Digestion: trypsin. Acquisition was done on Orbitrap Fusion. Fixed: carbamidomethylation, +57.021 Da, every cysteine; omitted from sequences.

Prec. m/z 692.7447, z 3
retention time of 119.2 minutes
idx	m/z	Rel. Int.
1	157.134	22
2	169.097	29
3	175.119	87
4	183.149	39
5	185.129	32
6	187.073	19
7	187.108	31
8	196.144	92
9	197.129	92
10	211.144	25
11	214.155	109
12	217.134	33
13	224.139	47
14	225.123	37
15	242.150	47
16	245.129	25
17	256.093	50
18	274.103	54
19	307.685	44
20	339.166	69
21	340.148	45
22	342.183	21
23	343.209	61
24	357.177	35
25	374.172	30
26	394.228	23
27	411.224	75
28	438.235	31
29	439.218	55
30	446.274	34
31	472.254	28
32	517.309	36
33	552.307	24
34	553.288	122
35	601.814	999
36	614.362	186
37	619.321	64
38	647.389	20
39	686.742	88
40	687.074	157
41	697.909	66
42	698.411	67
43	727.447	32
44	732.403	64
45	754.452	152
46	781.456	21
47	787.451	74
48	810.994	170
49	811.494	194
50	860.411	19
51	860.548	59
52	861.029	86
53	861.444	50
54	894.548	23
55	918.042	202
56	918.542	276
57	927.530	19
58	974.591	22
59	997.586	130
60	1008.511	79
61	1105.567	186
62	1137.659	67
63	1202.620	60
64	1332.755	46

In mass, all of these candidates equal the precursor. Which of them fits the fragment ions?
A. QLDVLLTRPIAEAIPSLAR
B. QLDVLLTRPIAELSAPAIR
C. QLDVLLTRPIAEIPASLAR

Option C: QLDVLLTRPIAEIPASLAR. The counts of b and y ions that match are 13 for A, 14 for B and 16 for C.

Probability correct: 99%
Fragment assignments: y17(2+)+i (918.54); y17(2+) (918.04); y15(2+)+i (811.49); y6 (614.36); y15(2+) (810.99); prec-17(3+) (687.07); y14(2+) (754.45); a2 (214.16); prec-18(3+) (686.74); y1 (175.12); internal-PIAE (411.22); b3-18 (339.17); y13(2+)+i (698.41); y11 (1137.66); y13(2+) (697.91); b4-17 (439.22); b2 (242.15); b2-18 (224.14); b12-17 (1332.76); b3-17 (340.15); y6(2+) (307.69); b2-17 (225.12); y5 (517.31); b3 (357.18); y4 (446.27); y7 (727.45); b4-18 (438.24); b5-17 (552.31); y18(2+) (974.59); y12(2+) (647.39); y9 (927.53)